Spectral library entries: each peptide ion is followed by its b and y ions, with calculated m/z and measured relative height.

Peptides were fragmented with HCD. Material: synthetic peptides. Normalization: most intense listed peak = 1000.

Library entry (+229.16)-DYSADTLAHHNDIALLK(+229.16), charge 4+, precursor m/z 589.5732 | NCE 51
345.197:490 [b1+]
376.276:1000 [y1+]
489.360:660 [y2+]
508.260:290 [b2+]
595.292:400 [b3+]
602.444:160 [y3+]
666.330:220 [b4+]
670.825:20 [b10++]
673.481:90 [y4+]
727.847:20 [b11++]
781.357:750 [b5+]
785.360:30 [b12++]
882.404:340 [b6+]
995.488:170 [b7+]
1066.525:190 [b8+]
1203.584:20 [b9+]

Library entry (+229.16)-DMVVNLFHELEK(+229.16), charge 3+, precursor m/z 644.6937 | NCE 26
345.197:20 [b1+]
376.276:200 [y1+]
442.756:800 [y5++]
476.238:10 [b2+]
505.318:380 [y2+]
516.290:180 [y6++]
572.832:40 [y7++]
575.306:80 [b3+]
593.318:650 [b8++]
618.402:640 [y3+]
629.853:30 [y8++]
657.839:1000 [b9++]
674.374:70 [b4+]
679.388:20 [y9++]
714.381:420 [b10++]
747.445:620 [y4+]
778.903:240 [b11++]
788.417:270 [b5+]
794.442:20 [y11++]
884.504:310 [y5+]
901.501:280 [b6+]
1031.572:70 [y6+]
1048.570:460 [b7+]

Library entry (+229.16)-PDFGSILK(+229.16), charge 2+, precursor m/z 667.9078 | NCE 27
376.276:310 [y1+]
442.250:1000 [b2+]
489.360:190 [y2+]
589.318:140 [b3+]
602.444:40 [y3+]
646.340:40 [b4+]
689.476:40 [y4+]
733.372:80 [b5+]
746.497:190 [y5+]
846.456:100 [b6+]
893.566:630 [y6+]
959.540:110 [b7+]
1008.593:60 [y7+]

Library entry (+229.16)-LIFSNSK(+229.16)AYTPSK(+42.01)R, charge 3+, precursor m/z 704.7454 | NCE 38
175.119:640 [y1+]
343.254:1000 [b1+]
345.224:60 [y2+]
397.214:20 [y6++]
432.257:30 [y3+]
456.338:560 [b2+]
529.309:430 [y4+]
603.407:210 [b3+]
624.889:320 [b7++]
630.357:170 [y5+]
654.877:100 [y9++]
660.408:320 [b8++]
711.899:80 [y10++]
741.940:310 [b9++]
755.415:180 [y11++]
792.464:230 [b10++]
793.420:210 [y6+]
804.482:80 [b5+]
828.949:290 [y12++]
864.457:220 [y7+]
884.506:80 [b12++]
885.491:290 [y13++]
891.514:60 [b6+]
969.559:140 [b13++]
1221.715:20 [y8+]
1308.747:20 [y9+]
1509.822:20 [y11+]

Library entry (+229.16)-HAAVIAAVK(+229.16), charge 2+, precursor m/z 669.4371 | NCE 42
367.229:460 [b1+]
376.276:1000 [y1+]
438.266:310 [b2+]
475.344:220 [y2+]
509.303:460 [b3+]
546.381:250 [y3+]
608.372:550 [b4+]
617.418:180 [y4+]
721.456:220 [b5+]
730.502:180 [y5+]
792.493:170 [b6+]
863.530:150 [b7+]
971.645:100 [y8+]

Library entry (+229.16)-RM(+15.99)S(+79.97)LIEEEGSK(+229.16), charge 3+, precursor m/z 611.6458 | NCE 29
193.639:30 [b1++]
260.668:20 [y3++]
267.157:50 [b2++]
350.656:250 [b3++]
376.276:310 [y1+]
407.198:50 [b4++]
463.308:290 [y2+]
463.740:570 [b5++]
520.329:1000 [y3+]
528.262:750 [b6++]
533.307:20 [b2+]
567.316:90 [y8++]
592.783:480 [b7++]
649.372:640 [y4+]
657.304:320 [b8++]
685.815:100 [b9++]
778.414:580 [y5+]
907.457:670 [y6+]
1020.541:240 [y7+]
1133.625:90 [y8+]

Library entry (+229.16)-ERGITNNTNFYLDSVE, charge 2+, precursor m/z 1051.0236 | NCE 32
148.060:40 [y1+]
247.129:60 [y2+]
334.161:10 [y3+]
359.213:30 [b1+]
515.314:20 [b2+]
558.304:50 [b8++]
562.272:20 [y5+]
615.325:360 [b9++]
685.419:30 [b4+]
688.860:540 [b10++]
770.391:530 [b11++]
786.467:20 [b5+]
826.933:260 [b12++]
884.447:1000 [b13++]
900.510:30 [b6+]
927.963:380 [b14++]
977.497:100 [b15++]
1014.553:30 [b7+]
1115.601:20 [b8+]
1229.644:60 [b9+]
1376.712:50 [b10+]
1539.775:20 [b11+]